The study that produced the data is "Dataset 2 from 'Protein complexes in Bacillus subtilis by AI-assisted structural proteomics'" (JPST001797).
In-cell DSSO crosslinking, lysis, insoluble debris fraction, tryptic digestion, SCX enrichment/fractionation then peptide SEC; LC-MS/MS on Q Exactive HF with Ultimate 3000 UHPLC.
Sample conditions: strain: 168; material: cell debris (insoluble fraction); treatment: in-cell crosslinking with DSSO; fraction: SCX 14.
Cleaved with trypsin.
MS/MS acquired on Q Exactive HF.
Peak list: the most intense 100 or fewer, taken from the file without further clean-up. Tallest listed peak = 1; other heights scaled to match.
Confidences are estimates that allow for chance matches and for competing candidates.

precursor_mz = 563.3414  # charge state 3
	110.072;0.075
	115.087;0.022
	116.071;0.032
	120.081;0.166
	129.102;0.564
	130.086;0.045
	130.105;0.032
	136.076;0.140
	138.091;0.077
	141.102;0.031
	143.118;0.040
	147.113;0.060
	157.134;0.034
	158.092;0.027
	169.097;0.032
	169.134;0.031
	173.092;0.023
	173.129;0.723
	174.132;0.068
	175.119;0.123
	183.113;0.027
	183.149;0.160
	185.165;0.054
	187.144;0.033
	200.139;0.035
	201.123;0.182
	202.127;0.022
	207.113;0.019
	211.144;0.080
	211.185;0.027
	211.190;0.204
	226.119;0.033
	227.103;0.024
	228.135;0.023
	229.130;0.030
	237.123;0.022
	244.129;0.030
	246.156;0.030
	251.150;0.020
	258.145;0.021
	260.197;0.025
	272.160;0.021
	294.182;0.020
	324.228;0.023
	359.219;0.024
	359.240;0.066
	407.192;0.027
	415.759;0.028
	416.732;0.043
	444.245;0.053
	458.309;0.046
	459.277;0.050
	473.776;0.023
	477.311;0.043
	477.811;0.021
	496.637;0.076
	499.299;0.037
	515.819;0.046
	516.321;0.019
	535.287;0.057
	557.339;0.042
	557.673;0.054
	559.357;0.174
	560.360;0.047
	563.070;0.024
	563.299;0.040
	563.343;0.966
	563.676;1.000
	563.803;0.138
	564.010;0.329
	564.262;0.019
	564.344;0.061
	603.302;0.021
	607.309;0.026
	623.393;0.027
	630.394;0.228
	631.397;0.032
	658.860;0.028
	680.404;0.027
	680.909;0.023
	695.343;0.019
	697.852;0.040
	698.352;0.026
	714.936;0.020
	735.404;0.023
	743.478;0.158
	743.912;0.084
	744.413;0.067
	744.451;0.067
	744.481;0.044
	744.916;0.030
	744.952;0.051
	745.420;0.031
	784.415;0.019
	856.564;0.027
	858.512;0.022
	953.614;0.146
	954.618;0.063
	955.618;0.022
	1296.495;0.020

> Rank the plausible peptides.
SIKDYKPILATVIAR 99%

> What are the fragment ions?
imm. Y at 136.08, y(1)-NH3 at 158.09, int. AT at 173.09, a(2) at 173.13, a(2) 13C at 174.13, y(1) at 175.12, b(2)-H2O at 183.11, int. PI-CO at 183.15, b(2) at 201.12, b(2) 13C at 202.13, int. PI at 211.14, y(2)-NH3 at 229.13, int. KD at 244.13, y(2) at 246.16, int. ATV at 272.16, int. PIL at 324.23, y(3) at 359.24, int. KDY at 407.19, b(7)++ at 416.73, b(4) at 444.25, y(4) at 458.31, y(9)++ at 477.31, y(9)++ 13C at 477.81, y(13)+++ at 496.64, int. KDYK at 535.29, precursor-H2O+++ at 557.34, precursor-H2O+++ 13C at 557.67, y(5) at 559.36, y(5) 13C at 560.36, precursor+++ at 563.34, precursor+++ 13C at 563.68, precursor+++ 13C2 at 564.01, precursor+++ 13C3 at 564.34, b(5) at 607.31, y(6) at 630.39, y(6) 13C at 631.40, y(12)++ at 680.40, y(12)++ 13C at 680.91, b(6) at 735.40, y(7) at 743.48, y(13)++ at 744.45, y(13)++ 13C at 744.95, y(8) at 856.56, y(9) at 953.61, y(9) 13C at 954.62, y(9) 13C2 at 955.62